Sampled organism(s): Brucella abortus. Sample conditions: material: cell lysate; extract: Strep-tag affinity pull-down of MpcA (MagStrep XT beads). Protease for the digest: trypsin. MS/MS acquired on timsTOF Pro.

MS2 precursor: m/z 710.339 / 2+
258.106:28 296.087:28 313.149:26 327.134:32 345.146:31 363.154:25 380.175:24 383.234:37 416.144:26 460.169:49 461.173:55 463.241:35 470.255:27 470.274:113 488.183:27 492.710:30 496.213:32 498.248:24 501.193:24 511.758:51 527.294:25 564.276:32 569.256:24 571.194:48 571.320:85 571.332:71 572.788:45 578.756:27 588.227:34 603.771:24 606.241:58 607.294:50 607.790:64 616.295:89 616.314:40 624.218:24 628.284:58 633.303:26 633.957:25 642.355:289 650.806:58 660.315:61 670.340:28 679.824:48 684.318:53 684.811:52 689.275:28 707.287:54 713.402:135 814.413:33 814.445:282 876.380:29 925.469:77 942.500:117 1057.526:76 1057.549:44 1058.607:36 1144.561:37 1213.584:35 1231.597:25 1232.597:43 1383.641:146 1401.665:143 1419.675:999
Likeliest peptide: TSSSDQTAATSHVK
Probability correct: 0.99
Chemical formula: C56H94N18O25; Intensity explained: 68%; Backbone bonds with an ion: 10 of 13; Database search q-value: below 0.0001; Taxon: Brucella abortus; Order not fixed by the main ion series: T1-S2, H12-K14
Interpreted peaks: [(383.23, "y3"), (470.27, "y4"), (571.32, "y5"), (642.36, "y6"), (713.40, "y7"), (814.45, "y8"), (942.50, "y9"), (1057.53, "y10"), (1144.56, "y11"), (572.79, "y11^2"), (1231.60, "y12"), (616.30, "y12^2"), (363.15, "b4"), (606.24, "b6"), (707.29, "b7"), (925.47, "y9-NH3"), (463.24, "y9-NH3^2"), (564.28, "y11-NH3^2"), (1213.58, "y12-H2O"), (607.29, "y12-H2O^2"), (607.79, "y12-NH3^2"), (650.81, "y13-H2O^2"), (258.11, "b3-H2O"), (345.15, "b4-H2O"), (460.17, "b5-H2O"), (588.23, "b6-H2O"), (689.28, "b7-H2O"), (578.76, "b12-H2O^2"), (628.28, "b13-H2O^2"), (1419.68, "prec")]